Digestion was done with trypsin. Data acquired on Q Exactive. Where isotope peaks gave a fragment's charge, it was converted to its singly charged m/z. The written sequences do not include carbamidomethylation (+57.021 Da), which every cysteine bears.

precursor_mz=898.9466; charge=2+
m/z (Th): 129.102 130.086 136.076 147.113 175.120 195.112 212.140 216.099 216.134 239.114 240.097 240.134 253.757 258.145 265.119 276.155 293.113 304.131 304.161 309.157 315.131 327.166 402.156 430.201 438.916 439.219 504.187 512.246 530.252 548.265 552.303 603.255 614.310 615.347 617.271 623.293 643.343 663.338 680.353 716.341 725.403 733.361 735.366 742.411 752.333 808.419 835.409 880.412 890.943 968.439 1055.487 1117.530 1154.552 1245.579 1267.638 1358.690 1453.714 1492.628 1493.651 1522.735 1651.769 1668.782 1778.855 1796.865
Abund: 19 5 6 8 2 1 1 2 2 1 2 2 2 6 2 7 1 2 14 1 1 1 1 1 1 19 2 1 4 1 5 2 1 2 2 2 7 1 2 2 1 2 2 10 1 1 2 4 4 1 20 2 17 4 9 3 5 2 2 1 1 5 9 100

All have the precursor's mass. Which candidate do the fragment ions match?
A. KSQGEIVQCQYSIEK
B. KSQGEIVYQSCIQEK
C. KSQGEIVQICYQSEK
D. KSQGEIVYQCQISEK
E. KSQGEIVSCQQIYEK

(E)
Matched ions (b and y): 11 for A, 11 for B, 11 for C, 11 for D and 20 for E.

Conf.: 0.99
Ion assignments: y1-H2O (129.102); y1-NH3 (130.086); imm(Y) (136.076); y1 (147.113); int SQ (216.099); b2 (216.134); y2-H2O (258.145); int YE-CO (265.119); y2 (276.155); int YE (293.113); int QGE (315.131); b3-NH3 (327.166); y3 (439.219); int SCQQ (504.187); b5-H2O (512.246); b5 (530.252); y4 (552.303); a6 (615.347); b11²⁺ (623.293); b6 (643.343); y5-NH3 (663.338); y5 (680.353); b7 (742.411); y6 (808.419); y7 (968.439); y8 (1055.487); b10 (1117.530); y9 (1154.552); b11 (1245.579); y10 (1267.638); b12 (1358.690); y12 (1453.714); y14-NH3 (1651.769); y14 (1668.782)